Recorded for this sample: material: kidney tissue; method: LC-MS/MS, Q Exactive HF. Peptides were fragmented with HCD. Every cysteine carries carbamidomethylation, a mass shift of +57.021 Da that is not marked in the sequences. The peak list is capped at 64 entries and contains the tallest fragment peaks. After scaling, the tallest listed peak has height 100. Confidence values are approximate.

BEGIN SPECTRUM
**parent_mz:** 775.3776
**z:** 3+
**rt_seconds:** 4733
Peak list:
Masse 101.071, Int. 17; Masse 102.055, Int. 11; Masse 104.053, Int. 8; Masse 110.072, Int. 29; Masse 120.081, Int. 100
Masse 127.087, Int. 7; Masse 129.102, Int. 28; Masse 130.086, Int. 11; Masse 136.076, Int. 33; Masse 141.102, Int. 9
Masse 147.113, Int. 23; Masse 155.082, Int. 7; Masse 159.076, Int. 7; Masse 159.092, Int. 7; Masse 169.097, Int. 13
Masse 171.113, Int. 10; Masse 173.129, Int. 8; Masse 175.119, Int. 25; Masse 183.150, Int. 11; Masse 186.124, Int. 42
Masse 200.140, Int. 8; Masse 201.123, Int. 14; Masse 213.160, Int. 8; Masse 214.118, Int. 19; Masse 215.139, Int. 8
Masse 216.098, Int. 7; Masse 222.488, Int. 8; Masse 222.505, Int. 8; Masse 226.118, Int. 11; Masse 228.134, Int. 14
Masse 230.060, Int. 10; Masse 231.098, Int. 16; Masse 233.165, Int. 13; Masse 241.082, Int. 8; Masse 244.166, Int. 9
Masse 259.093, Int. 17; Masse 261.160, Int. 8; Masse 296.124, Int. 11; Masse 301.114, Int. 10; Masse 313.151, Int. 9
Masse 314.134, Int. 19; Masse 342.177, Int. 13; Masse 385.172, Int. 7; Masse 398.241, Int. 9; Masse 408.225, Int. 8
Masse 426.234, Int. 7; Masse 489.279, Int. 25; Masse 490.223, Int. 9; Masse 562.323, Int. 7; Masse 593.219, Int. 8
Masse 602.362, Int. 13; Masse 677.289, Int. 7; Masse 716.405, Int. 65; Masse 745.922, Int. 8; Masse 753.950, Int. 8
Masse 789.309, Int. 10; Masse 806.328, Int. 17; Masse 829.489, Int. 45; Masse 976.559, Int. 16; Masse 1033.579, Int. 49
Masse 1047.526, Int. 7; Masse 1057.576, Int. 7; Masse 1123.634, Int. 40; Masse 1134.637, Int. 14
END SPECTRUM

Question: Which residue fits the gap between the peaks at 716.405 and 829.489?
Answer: Between the peaks lies a gap of 113.084, matching leucine or isoleucine (L/I), for which the residue mass is 113.084.

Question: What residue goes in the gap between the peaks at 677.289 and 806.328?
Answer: The peaks are 129.039 apart, matching glutamate (E) with residue mass 129.043.

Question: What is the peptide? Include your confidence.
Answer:
  NVQGDYEPTDATGFININSLR - very high, 99%

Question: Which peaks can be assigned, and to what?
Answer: [(175.12, "y1"), (489.28, "y4"), (602.36, "y5"), (716.41, "y6"), (829.49, "y7"), (976.56, "y8"), (1033.58, "y9"), (1134.64, "y10"), (214.12, "b2"), (342.18, "b3"), (677.29, "b6"), (806.33, "b7"), (789.31, "b7-NH3"), (186.12, "a2"), (159.08, "TG internal"), (173.13, "SL-CO internal"), (200.14, "VQ-CO internal"), (201.12, "SL internal"), (228.13, "VQ internal"), (233.17, "FI-CO internal"), (261.16, "FI internal"), (296.12, "PTD-H2O internal"), (301.11, "QGD internal"), (314.13, "PTD internal"), (385.17, "PTDA internal"), (101.07, "immonium Q"), (102.06, "immonium E"), (120.08, "immonium F"), (136.08, "immonium Y")]

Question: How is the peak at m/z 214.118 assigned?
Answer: The peak at m/z 214.118 is assigned to b2, which represents the first 2 residues (NV), charge 1+.

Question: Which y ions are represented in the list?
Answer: y1, y4, y5, y6, y7, y8, y9 and y10.

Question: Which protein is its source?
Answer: Argininosuccinate synthase (ASS1, P00966), residues 378 to 398.

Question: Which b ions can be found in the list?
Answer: b2, b3, b6 and b7.